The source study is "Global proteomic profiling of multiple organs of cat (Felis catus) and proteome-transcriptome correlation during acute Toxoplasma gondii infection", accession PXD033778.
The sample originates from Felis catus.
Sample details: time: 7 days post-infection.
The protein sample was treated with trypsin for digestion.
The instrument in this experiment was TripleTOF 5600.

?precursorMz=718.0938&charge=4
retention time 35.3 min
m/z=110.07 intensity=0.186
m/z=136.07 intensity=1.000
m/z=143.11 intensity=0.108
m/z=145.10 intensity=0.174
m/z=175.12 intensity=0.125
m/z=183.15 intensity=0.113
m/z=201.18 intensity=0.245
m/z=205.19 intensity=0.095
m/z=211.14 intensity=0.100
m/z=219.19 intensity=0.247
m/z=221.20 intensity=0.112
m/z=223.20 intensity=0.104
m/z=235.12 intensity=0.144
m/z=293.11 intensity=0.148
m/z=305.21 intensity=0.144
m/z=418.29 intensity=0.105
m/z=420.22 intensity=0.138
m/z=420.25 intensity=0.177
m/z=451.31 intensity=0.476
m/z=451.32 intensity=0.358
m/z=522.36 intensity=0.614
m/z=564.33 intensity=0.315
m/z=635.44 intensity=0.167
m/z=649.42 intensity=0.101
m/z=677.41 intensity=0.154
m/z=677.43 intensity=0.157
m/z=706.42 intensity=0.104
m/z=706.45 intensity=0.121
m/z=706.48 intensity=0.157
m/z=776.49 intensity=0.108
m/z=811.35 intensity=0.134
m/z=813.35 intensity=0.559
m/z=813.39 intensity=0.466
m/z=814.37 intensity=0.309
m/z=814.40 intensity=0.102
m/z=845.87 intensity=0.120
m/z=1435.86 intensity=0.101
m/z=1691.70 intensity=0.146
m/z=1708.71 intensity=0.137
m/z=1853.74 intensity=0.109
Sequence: [+304.2054]-DMFDPHGWSEDSYYEALAK[+304.2054]
Estimated confidence: 90%
Elemental formula: C116[13C]14H185N29[15N]2O40S; Calculated monoisotopic mass: 2868.3526 Da; Precursor error: -2.3 ppm; Protein match: SAP30 binding protein (SAP30BP, A0ABI8AMU6); Residues: 225-243; Organism: Felis catus
Identified fragments:
- 110.07: imm. H
- 136.07: imm. Y
- 235.12: int PH
- 305.21: tag ion
- 420.25: b1
- 451.32: y1
- 522.36: y2
- 635.44: y3
- 706.48: y4
- 811.35: b11^2
- 813.39: b4
- 845.87: b12-H2O^2
- 1708.71: b12
- 1853.74: b13-H2O